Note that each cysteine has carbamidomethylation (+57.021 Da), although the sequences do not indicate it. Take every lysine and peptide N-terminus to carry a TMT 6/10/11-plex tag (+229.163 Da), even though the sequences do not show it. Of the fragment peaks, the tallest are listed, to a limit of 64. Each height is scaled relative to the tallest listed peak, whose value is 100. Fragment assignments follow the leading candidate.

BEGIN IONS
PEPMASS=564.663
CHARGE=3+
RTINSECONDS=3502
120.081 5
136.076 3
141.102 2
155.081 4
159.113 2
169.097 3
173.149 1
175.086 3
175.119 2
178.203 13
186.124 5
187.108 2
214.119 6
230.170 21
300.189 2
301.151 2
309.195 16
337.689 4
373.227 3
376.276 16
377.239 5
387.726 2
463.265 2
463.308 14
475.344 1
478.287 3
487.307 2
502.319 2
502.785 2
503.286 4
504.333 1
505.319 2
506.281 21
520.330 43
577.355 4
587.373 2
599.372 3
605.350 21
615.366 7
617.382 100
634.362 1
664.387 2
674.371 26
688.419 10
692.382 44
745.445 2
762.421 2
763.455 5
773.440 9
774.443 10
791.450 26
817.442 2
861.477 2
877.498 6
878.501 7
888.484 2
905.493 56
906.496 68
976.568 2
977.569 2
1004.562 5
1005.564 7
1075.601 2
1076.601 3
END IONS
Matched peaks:
mz,ion
120.08,immonium F
141.10,int AP-CO
155.08,int PG
159.11,int VS-CO
169.10,int AP
186.12,int VN-CO
187.11,int VS
214.12,int VN
230.17,cleaved tag
300.19,y4-H2O²⁺
301.15,int SVN
309.20,y4²⁺
376.28,y1
377.24,b1
463.31,y2
478.29,a2
502.32,y3-H2O
506.28,b2
520.33,y3
577.36,a3
599.37,y4-H2O
605.35,b3
617.38,y4
664.39,a4
674.37,b4-H2O
688.42,y5
692.38,b4
763.46,a5
773.44,b5-H2O
791.45,b5
877.50,a6
878.50,a6 iso1
905.49,b6
976.57,a7
977.57,a7 iso1
1004.56,b7
1075.60,b8
1076.60,b8 iso1
Best match: FEVSVNVAPGSK 99%
Modifications: only the fixed ones
Molecular formula: C71[13C]8H128N16[15N]2O22
Calculated monoisotopic mass: 1690.9660 Da
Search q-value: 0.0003
Neutral mass: 1690.967 Da
Stretches of unproven order: none

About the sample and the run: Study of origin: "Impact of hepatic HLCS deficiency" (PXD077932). The biological source of the sample is Mus musculus. The sample: run type: fraction series; material: liver; genotype: Hlcs floxed; time: 24 h fasted; tmt mix: eGFP-injected control and iCre-injected Hlcs liver knockout; fraction: 8. Digestion of the proteins employed trypsin. Acquisition: HCD on Orbitrap Fusion Lumos.